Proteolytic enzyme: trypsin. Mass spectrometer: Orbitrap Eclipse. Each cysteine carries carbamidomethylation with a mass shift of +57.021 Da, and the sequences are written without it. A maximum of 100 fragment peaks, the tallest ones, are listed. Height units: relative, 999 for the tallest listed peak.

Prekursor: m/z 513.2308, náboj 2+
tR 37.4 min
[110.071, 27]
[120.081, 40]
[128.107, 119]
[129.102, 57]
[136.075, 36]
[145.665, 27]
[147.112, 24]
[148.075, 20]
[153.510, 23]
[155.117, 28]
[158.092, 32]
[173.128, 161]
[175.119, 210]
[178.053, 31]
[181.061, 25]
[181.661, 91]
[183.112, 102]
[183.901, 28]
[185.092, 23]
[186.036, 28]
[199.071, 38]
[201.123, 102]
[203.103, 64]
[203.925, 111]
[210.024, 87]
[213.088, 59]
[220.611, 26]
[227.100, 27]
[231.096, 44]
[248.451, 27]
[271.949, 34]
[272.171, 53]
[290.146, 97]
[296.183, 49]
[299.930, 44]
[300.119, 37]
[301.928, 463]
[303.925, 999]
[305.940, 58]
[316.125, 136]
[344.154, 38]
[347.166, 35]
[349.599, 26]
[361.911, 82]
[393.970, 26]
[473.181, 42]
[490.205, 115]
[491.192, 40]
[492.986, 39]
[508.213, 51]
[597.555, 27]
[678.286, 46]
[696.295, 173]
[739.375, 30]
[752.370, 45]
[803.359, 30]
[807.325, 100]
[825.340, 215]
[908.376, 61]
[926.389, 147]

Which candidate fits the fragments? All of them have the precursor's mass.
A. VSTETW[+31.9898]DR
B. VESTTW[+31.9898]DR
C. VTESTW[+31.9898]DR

C (VTESTW[+31.9898]DR).

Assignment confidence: probable
Peak annotations: 158.092 -> y1-NH3 | 173.128 -> a2 | 175.119 -> y1 | 183.112 -> b2-H2O | 201.123 -> b2 | 290.146 -> y2 | 490.205 -> y3-H2O | 491.192 -> y3-NH3 | 508.213 -> y3 | 678.286 -> y5-H2O | 696.295 -> y5 | 807.325 -> y6-H2O | 825.340 -> y6 | 908.376 -> y7-H2O | 926.389 -> y7